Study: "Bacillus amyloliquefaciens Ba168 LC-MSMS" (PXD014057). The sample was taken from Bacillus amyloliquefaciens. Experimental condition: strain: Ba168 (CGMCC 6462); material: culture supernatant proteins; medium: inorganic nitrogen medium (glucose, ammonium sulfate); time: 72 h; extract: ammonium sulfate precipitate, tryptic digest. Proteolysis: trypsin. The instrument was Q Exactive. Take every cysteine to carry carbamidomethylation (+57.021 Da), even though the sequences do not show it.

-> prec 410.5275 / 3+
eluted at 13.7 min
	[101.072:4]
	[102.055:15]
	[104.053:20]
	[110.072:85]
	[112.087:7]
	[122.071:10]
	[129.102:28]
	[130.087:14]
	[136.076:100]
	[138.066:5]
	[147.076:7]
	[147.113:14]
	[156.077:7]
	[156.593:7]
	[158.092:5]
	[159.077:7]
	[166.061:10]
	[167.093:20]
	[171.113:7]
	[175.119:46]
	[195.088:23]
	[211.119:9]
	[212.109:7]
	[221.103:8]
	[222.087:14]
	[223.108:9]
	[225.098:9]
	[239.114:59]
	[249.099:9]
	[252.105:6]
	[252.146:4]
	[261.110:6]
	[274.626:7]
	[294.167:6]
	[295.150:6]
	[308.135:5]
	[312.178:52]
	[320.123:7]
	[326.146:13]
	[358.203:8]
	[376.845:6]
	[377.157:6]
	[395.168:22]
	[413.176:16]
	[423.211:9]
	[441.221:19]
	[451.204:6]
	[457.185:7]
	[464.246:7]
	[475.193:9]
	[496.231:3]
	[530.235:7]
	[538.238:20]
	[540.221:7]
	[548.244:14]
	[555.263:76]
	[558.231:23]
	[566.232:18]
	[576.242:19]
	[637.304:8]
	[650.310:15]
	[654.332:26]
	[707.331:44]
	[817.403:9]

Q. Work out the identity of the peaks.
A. 175.119 = y1, 312.178 = y2, 156.593 = y2²⁺, 441.221 = y3, 555.263 = y4, 654.332 = y5, 817.403 = y6, 496.231 = y8²⁺, 376.845 = y9³⁺, 239.114 = b2, 326.146 = b3, 413.176 = b4, 576.242 = b5, 158.092 = y1-NH3, 294.167 = y2-H2O, 295.150 = y2-NH3, 423.211 = y3-H2O, 212.109 = y3-H2O²⁺, 538.238 = y4-NH3, 637.304 = y5-NH3, 221.103 = b2-H2O, 308.135 = b3-H2O, 395.168 = b4-H2O, 558.231 = b5-H2O, 211.119 = a2, 548.244 = a5, 225.098 = int(HS), 475.193 = int(HSSY), 102.055 = imm. E, 110.072 = imm. H, 112.087 = imm. R-NH3, 136.076 = imm. Y

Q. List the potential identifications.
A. THSSYVNEHR
Reliability: 0.99